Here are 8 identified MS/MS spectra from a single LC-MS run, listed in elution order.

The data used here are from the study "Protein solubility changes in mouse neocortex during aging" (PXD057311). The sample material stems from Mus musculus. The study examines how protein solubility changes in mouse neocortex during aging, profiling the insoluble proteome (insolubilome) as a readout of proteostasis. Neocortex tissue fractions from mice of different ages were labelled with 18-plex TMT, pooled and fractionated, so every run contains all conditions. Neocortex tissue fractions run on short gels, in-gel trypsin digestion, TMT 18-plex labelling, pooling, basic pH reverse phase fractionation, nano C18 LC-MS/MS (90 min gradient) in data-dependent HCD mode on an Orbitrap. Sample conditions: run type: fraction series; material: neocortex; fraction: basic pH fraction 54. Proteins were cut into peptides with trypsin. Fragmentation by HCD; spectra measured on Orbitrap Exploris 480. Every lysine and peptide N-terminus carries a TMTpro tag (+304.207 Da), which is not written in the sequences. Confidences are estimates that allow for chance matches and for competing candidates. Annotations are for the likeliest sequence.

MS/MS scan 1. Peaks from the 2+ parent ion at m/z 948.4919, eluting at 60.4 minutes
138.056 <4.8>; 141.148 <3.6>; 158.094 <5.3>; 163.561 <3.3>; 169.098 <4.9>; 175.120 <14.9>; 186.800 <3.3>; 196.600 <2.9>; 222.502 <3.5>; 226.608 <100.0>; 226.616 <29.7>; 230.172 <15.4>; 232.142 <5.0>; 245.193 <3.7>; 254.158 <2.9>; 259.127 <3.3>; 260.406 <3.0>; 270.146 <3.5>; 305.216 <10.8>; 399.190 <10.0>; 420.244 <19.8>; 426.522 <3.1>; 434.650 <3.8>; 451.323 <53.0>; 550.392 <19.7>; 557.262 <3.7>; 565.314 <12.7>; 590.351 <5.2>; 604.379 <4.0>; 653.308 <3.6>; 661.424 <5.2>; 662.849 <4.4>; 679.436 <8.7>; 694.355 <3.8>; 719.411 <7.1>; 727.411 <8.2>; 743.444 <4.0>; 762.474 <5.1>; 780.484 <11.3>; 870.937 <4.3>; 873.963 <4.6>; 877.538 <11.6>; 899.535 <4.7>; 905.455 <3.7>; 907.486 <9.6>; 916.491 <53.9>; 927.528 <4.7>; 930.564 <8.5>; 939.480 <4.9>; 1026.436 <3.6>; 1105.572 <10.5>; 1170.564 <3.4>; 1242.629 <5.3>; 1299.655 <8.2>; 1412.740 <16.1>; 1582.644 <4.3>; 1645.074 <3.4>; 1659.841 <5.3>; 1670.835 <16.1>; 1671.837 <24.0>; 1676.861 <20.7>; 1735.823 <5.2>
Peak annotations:
y1 +R	175.120
y2 +G	232.142
y5 +GYL	565.314
y6 +E	694.355
b1 +D	420.244
b3 +LG	590.351
b4 +H	727.411
b6 +TV	927.528
y1-NH3	158.094
y8-CH4SO	905.455
y10-CH4SO	1105.572
y11-CH4SO	1242.629
y12-CH4SO	1299.655
y13-CH4SO	1412.740
a6	899.535
p-CH4SO^2	916.491
p-H2O^2	939.480
intact tag	305.216
Best candidate: DLGHTVQM(+15.99)EGYLGR
Assignment confidence: probable, 90%
Chemical formula: C75[13C]7H131N21[15N]2O26S
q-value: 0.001
Protein: Spectrin beta chain (Sptb, Q3UGX2)
Position in protein: 2175-2188
Protein's organism: Mus musculus
Observed mass: 1894.969 Da

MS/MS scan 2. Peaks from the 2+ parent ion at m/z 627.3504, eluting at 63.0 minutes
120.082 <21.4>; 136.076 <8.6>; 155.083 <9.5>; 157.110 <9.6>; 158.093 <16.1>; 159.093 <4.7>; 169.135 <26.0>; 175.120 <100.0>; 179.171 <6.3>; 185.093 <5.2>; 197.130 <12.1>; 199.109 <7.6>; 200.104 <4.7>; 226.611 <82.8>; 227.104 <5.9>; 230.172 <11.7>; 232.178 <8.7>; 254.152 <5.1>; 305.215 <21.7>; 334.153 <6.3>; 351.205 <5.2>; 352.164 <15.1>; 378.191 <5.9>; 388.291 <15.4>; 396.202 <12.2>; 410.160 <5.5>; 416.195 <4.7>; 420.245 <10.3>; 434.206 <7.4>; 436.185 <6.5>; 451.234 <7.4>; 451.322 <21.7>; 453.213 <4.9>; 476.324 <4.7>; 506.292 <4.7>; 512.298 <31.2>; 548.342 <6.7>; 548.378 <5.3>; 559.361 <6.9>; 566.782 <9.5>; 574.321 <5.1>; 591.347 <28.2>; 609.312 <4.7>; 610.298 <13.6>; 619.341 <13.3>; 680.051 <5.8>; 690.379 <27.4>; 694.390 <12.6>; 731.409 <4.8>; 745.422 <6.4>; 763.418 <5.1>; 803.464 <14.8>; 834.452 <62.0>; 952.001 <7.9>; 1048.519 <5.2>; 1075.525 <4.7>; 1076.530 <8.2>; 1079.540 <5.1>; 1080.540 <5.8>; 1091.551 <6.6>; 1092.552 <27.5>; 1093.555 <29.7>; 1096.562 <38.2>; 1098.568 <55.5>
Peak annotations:
y1 +R	175.120
y3 +FE	451.234
y6 +QAI	763.418
y7 +A	834.452
b1 +D	420.245
b3 +AQ	619.341
b4 +A	690.379
b5 +I	803.464
y1-H2O	157.110
y1-NH3	158.093
y3-NH3	434.206
a3	591.347
immonium F	120.082
intact tag	305.215
Best candidate: DAQAIFER
Assignment confidence: secure, 99%
Chemical formula: C49[13C]7H89N13[15N]2O17
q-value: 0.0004
Protein: RING finger protein 113A (Rnf113a2, Q9D7A3)
Position in protein: 129-136
Protein's organism: Mus musculus
Observed mass: 1252.686 Da

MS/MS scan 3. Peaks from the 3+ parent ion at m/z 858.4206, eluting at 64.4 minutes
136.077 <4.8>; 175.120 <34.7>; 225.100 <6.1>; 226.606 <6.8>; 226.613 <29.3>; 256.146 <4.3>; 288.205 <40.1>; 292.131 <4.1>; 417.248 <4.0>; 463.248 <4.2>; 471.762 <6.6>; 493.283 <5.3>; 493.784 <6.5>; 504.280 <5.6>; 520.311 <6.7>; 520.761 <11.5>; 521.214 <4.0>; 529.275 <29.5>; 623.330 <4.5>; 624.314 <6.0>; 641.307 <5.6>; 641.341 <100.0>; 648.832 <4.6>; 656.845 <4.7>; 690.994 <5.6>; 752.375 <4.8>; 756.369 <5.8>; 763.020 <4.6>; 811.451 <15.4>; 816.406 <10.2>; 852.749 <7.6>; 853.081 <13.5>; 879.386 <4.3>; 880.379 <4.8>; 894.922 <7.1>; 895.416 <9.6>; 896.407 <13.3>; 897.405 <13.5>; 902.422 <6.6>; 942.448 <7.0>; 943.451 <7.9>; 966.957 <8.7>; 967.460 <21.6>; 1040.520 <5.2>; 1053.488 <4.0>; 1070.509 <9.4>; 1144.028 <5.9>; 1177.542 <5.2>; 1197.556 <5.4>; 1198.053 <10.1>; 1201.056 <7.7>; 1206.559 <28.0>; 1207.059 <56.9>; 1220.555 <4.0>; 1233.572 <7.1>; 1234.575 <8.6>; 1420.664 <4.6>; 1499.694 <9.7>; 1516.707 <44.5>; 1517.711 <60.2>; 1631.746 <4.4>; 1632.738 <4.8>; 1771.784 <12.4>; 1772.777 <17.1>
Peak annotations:
y1 +R	175.120
y2 +L	288.205
y3 +E	417.248
y4 +S	504.280
y5 +H	641.341
y6 +D	756.369
y7 +W	942.448
y8 +Q	1070.509
y9 +Y	1233.572
y11 +PW	1516.707
y12 +D	1631.746
b2 +SQ	520.311
b5^2 +HER	471.762
b6^2 +D	529.275
b9^2 +PWY	752.375
b10^2 +Q	816.406
b12^2 +WD	966.957
y5-H2O	623.330
y5-NH3	624.314
y8-NH3	1053.488
y11-NH3	1499.694
b5-NH3^2	463.248
b6-NH3	1040.520
b6-NH3^2	520.761
p-NH3^3	852.749
int. HS	225.100
int. YQ	292.131
immonium Y	136.077
p-NH3^3 isotope	853.081
y7 isotope	943.451
y9 isotope	1234.575
y11 isotope	1517.711
y12 isotope	1632.738
Best candidate: SQHERDPWYQWDHSELR
Assignment confidence: secure, 99%
Chemical formula: C108[13C]7H162N32[15N]2O34
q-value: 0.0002
Observed mass: 2572.240 Da

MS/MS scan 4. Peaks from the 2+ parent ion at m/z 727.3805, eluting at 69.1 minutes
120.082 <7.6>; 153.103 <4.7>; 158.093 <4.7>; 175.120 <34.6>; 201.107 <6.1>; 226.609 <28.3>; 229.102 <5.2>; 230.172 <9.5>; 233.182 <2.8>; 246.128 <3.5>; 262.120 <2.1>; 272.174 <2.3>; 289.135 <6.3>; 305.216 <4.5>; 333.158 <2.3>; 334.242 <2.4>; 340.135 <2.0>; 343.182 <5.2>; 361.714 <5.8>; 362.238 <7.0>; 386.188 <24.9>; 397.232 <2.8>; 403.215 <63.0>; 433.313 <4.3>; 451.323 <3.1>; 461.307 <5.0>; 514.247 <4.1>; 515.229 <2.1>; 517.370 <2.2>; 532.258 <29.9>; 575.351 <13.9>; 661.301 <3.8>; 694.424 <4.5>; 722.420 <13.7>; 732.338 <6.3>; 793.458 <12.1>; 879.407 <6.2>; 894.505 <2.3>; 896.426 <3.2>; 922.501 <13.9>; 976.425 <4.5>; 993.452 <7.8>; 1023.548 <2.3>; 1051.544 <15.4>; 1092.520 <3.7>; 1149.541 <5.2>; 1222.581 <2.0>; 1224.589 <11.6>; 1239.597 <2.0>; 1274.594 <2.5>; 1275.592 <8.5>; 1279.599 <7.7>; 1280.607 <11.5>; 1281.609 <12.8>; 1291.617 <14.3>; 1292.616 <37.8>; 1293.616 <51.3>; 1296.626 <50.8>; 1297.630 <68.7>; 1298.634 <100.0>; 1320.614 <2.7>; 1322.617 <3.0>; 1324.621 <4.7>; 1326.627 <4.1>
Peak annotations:
y1 +R	175.120
y3 +PM	403.215
y4 +E	532.258
y5 +E	661.301
y6 +A	732.338
y7 +F	879.407
y8 +N	993.452
y9 +V	1092.520
b1 +G	362.238
b2 +V	461.307
b3 +N	575.351
b4 +F	722.420
b5 +A	793.458
b6 +E	922.501
b7 +E	1051.544
y1-NH3	158.093
y2-NH3	289.135
y3-NH3	386.188
y4-H2O	514.247
y4-NH3	515.229
y8-NH3	976.425
a1	334.242
a2	433.313
a4	694.424
a6	894.505
a7	1023.548
int. NFA	333.158
immonium F	120.082
intact tag	305.216
Best candidate: GVNFAEEPMR
Assignment confidence: secure, 99%
Chemical formula: C57[13C]7H101N15[15N]2O19S
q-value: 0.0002
Protein: cAMP-dependent protein kinase type II-beta regulatory subunit (Prkar2b, P31324)
Position in protein: 73-82
Protein's organism: Mus musculus
Observed mass: 1452.746 Da

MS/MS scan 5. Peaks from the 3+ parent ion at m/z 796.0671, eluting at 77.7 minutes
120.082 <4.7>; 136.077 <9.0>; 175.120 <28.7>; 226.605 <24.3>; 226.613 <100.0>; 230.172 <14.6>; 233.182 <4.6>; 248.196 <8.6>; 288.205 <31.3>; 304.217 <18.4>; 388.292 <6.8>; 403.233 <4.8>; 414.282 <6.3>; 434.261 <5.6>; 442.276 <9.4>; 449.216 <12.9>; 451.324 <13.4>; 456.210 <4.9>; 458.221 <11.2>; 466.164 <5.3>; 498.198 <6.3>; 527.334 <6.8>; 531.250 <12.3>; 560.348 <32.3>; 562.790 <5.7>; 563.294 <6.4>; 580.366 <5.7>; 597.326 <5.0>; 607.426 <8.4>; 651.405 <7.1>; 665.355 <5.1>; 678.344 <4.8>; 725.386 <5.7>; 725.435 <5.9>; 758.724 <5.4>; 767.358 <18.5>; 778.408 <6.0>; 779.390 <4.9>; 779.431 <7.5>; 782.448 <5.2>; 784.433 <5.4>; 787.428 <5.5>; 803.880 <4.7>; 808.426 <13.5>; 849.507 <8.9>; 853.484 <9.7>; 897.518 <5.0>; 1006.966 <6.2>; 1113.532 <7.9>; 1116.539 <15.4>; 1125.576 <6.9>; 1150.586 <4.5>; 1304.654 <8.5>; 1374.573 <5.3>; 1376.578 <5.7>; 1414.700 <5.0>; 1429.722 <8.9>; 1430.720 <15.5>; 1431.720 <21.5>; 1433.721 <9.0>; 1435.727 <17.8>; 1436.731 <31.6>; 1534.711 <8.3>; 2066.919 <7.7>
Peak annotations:
y1 +K	451.324
y2 +E	580.366
y3 +A	651.405
y4 +M	782.448
y5 +A	853.484
b1 +E	434.261
b2 +Y	597.326
b3 +Q	725.386
b6^2 +RQD	562.790
b9^2 +YMD	767.358
immonium Y	136.077
b6^2 isotope	563.294
Best candidate: EYQRQDYMDAMAEK
Assignment confidence: probable, 90%
Chemical formula: C90[13C]14H162N22[15N]4O33S2
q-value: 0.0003
Protein: PRKR-interacting protein 1 (Prkrip1, Q9CWV6)
Position in protein: 89-102
Protein's organism: Mus musculus
Observed mass: 2385.179 Da

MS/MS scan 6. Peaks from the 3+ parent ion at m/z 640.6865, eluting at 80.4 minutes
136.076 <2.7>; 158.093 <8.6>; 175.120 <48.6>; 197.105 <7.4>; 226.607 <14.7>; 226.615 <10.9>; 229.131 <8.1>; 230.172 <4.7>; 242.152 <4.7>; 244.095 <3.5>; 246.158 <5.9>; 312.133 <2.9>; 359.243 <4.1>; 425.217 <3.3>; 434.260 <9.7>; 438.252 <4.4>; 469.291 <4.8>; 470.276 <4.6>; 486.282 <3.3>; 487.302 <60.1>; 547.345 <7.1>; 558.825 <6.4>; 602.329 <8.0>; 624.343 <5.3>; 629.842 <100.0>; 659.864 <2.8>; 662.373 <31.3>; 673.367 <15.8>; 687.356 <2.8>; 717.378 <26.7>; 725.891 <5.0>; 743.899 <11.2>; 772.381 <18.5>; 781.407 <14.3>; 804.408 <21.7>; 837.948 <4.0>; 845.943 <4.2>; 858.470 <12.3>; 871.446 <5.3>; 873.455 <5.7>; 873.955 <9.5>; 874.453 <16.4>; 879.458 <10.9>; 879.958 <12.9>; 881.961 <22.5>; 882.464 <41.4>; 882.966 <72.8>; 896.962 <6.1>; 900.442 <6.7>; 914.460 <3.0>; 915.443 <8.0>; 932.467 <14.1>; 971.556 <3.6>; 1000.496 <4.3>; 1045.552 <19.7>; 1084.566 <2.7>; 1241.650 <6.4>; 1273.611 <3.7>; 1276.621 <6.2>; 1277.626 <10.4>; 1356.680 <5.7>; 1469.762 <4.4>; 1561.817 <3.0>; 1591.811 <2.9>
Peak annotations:
y1 +R	175.120
y2 +A	246.158
y3 +I	359.243
y4 +Q	487.302
y5 +D	602.329
y6 +A	673.367
y7 +M	804.408
y8 +Q	932.467
y9 +L	1045.552
y11^2 +GR	629.842
y12^2 +D	687.356
y13^2 +L	743.899
b1 +E	434.260
b2 +L	547.345
b3 +D	662.373
b5^2 +GR	438.252
b7^2 +LQ	558.825
b8^2 +M	624.343
b9^2 +A	659.864
b10^2 +D	717.378
b11 +Q	1561.817
b11^2	781.407
b12^2 +I	837.948
y1-NH3	158.093
y2-NH3	229.131
y4-H2O	469.291
y4-NH3	470.276
y8-H2O	914.460
y8-NH3	915.443
y11-NH3	1241.650
y12-NH3	1356.680
y13-NH3	1469.762
b5-NH3	858.470
b6-NH3	971.556
b6-NH3^2	486.282
int. LQ	242.152
int. DQ	244.095
Best candidate: ELDGRLQMADQIAR
Assignment confidence: secure, 99%
Chemical formula: C74[13C]7H139N23[15N]2O26S
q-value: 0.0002
Protein: Calcium-dependent secretion activator 1 (Cadps, Q80TJ1)
Position in protein: 308-321
Protein's organism: Mus musculus
Observed mass: 1919.038 Da

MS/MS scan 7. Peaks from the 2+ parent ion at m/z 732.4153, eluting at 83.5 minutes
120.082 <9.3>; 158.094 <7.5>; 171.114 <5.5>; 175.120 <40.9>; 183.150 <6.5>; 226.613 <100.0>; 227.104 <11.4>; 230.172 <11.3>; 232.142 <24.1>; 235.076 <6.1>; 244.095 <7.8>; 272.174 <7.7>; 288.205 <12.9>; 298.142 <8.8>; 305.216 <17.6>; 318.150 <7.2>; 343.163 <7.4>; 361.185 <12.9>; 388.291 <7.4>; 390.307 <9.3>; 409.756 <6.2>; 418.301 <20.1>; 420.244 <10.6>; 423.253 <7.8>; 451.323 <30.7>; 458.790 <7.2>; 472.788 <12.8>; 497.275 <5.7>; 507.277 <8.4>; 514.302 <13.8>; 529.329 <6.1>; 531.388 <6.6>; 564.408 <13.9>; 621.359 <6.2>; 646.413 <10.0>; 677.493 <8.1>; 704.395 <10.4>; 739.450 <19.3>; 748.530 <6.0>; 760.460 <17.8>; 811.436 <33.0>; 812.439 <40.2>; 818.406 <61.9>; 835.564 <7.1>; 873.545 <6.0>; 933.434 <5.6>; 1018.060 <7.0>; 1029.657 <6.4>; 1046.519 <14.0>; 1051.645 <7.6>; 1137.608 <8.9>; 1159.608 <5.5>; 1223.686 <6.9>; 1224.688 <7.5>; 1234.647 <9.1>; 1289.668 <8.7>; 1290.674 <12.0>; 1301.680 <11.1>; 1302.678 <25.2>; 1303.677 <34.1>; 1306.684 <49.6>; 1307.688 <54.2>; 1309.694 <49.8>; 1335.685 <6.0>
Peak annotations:
y1 +R	175.120
y2 +G	232.142
y3 +E	361.185
y7	818.406
y8 +D	933.434
y9 +I	1046.519
b1 +I	418.301
b2 +I	531.388
b3 +D	646.413
b4 +N	760.460
b5 +I	873.545
y1-NH3	158.094
a1	390.307
int. IDN	343.163
intact tag	305.216
Best candidate: IIDNITEEGR
Assignment confidence: probable, 90%
Chemical formula: C56[13C]7H107N15[15N]2O22
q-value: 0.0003
Protein: E3 ubiquitin-protein ligase RNF213 (Rnf213, E9Q555)
Position in protein: 1047-1056
Protein's organism: Mus musculus
Observed mass: 1462.816 Da

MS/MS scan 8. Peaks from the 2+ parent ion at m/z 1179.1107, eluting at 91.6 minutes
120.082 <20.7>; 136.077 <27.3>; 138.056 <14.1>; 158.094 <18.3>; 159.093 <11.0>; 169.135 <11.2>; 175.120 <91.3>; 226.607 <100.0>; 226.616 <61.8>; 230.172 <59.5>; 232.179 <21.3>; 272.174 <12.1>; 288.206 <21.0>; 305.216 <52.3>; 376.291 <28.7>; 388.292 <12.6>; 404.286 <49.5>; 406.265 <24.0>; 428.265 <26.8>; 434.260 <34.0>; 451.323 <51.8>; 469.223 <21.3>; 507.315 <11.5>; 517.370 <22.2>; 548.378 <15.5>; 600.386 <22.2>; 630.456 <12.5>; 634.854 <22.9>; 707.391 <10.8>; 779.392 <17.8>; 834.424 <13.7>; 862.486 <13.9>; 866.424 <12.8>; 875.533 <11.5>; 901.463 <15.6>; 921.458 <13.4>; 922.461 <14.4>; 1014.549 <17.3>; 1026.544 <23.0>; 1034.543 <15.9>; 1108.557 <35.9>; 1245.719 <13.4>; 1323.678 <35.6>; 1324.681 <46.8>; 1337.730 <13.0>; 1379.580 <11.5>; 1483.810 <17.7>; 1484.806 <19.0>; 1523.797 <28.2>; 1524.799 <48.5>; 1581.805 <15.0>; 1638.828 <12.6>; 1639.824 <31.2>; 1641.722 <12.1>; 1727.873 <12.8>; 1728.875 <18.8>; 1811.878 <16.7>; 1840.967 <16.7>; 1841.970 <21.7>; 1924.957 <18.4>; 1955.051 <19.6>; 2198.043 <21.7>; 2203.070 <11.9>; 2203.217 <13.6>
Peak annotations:
y1 +R	175.120
y7	707.391
y10 +GYV	1026.544
y13 +PAE	1323.678
y15 +SL	1523.797
y16 +D	1638.828
b1 +E	434.260
b5	834.424
b6 +S	921.458
b7 +L	1034.543
y1-NH3	158.094
a1	406.265
immonium F	120.082
immonium Y	136.077
intact tag	305.216
b6 isotope	922.461
y13 isotope	1324.681
y15 isotope	1524.799
Best candidate: ELGDDSLPAEGYVGFSLGAR
Assignment confidence: probable, 90%
Chemical formula: C98[13C]7H162N24[15N]2O35
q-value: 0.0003
Protein: Ankyrin-3 (Ank3, G5E8K5)
Position in protein: 892-911
Protein's organism: Mus musculus
Observed mass: 2356.207 Da